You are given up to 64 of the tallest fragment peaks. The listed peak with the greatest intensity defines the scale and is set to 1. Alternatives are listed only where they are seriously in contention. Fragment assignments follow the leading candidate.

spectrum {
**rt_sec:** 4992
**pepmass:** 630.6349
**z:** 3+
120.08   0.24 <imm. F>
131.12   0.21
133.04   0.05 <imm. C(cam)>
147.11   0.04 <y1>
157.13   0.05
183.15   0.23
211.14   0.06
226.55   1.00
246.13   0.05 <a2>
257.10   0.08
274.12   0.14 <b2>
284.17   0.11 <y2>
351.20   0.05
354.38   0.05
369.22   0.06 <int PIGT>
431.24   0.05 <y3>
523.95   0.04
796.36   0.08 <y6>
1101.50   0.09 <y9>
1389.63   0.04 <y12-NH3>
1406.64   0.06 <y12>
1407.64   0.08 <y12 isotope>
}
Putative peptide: LC[+57.0215]PIGTFGTFDSYFHK, probability 45%; or IC[+57.0215]PIGTFGTFDSYFHK, probability 45%

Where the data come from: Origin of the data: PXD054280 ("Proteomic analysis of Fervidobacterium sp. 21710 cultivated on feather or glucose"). Conditions of this sample: organism: Fervidobacterium sp; strain: DSM 21710; genome: CP126500. Protease: trypsin. MS/MS acquired on Orbitrap Exploris 480.